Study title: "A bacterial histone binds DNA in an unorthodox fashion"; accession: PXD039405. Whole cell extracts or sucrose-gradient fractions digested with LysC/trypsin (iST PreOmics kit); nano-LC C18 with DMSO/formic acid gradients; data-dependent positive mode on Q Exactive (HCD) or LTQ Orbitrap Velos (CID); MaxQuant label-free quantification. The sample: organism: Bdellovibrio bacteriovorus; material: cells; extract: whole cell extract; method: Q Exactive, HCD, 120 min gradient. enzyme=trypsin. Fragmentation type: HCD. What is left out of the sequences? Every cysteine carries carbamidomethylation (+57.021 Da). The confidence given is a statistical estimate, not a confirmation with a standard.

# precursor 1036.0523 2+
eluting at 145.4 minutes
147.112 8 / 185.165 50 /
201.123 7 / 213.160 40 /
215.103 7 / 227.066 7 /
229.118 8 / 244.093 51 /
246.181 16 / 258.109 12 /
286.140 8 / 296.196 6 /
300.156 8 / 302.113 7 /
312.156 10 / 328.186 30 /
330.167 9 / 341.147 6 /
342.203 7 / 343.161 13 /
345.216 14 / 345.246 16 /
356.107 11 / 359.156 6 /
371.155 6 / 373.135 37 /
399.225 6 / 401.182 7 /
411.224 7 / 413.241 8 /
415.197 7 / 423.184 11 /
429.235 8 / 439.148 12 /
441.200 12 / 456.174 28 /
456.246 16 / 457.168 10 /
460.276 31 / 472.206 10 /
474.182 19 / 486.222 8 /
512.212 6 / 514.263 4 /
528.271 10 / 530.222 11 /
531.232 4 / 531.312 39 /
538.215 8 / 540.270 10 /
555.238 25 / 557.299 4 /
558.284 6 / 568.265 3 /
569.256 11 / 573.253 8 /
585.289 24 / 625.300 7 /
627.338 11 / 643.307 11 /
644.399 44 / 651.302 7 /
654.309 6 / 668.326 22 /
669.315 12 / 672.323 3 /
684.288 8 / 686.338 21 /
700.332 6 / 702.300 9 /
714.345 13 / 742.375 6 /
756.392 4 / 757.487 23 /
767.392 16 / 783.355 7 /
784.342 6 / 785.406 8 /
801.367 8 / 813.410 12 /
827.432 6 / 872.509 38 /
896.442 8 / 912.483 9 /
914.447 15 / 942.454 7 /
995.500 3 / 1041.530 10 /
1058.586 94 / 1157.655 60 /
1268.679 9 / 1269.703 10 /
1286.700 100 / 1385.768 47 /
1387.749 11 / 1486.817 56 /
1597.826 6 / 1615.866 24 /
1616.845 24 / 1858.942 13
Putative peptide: LVDQETVEVWDILADVVK
Conf.: 0.99
Modified residues: none | Molecular formula: C94H151N21O31 | Error: +0.8 ppm | Observed mass: 2070.090 Da
Labelled peaks: 147.112 (y1), 185.165 (a2), 201.123 (internal TV), 213.160 (b2), 215.103 (internal VD), 229.118 (internal VE), 244.093 (internal DQ), 246.181 (y2), 258.109 (internal QE), 286.140 (internal ADV), 300.156 (internal LAD), 302.113 (internal WD), 312.156 (internal ETV-H2O), 328.186 (b3), 330.167 (internal ETV), 341.147 (internal QET-H2O), 342.203 (internal DIL), 343.161 (internal VDQ), 345.246 (y3), 359.156 (internal QET), 373.135 (internal DQE), 399.225 (internal LADV), 401.182 (internal VWD), 413.241 (internal DILA), 415.197 (internal EVW), 429.235 (internal TVEV), 456.246 (b4), 460.276 (y4), 472.206 (internal VDQE), 474.182 (internal DQET), 514.263 (internal VEVW), 530.222 (internal EVWD), 531.312 (y5), 568.265 (b5-NH3), 585.289 (b5), 644.399 (y6), 668.326 (b6-H2O), 669.315 (b6-NH3), 686.338 (b6), 757.487 (y7), 767.392 (b7-H2O), 785.406 (b7), 872.509 (y8), 896.442 (b8-H2O), 914.447 (b8), 995.500 (b9-H2O), 1058.586 (y9), 1157.655 (y10), 1268.679 (y11-H2O), 1286.700 (y11), 1385.768 (y12), 1486.817 (y13), 1615.866 (y14), 1858.942 (y16)